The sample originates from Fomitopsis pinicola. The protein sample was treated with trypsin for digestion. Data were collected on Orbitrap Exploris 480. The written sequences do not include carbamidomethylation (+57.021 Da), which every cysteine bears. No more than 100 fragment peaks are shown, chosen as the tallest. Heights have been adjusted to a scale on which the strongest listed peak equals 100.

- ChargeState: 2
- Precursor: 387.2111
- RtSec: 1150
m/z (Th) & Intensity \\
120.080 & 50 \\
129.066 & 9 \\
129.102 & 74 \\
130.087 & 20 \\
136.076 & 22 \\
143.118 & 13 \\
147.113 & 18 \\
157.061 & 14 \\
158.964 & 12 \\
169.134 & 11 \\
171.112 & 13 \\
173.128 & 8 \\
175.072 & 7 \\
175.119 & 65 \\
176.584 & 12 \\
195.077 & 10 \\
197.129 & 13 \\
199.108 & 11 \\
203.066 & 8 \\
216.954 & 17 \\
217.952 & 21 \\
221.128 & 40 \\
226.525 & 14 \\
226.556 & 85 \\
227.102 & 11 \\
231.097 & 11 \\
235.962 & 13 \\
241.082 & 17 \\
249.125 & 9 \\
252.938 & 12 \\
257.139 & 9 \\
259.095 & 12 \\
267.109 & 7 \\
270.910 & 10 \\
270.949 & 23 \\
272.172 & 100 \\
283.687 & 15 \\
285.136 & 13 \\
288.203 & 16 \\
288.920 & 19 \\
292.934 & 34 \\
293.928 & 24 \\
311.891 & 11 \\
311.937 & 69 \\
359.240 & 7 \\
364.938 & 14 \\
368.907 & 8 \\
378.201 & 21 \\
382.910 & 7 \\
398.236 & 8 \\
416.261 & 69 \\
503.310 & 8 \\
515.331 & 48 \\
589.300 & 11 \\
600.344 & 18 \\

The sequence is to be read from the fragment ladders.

The precursor at m/z 387.2111 with charge 2+ has a neutral mass of 772.408 Da.

y ions, from the C-terminus, starting at water plus a proton (19.018):
y1 175.119: +156.101 = R
y2 288.203: +113.084 = L/I
y3 359.240: +71.037 = A
y4 416.261: +57.021 = G
y5 515.331: +99.070 = V
Remaining mass between the last y ion and MH+: 258.08 = tentatively E + E

These singly charged ions give only part of the sequence: {258.08}VGALR. Leu and Ile weigh the same, so both are written L.

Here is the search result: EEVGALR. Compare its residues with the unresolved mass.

258.08 Da is EE, whose residues add up to 258.085.
Calculated mass 772.408 Da; observed 772.408 Da.

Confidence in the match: firm
Fragment ions: 175.119 y1 +R, 288.203 y2 +L, 359.240 y3 +A, 416.261 y4 +G, 515.331 y5 +V, 259.095 b2 +EE, 241.082 b2-H2O, 231.097 a2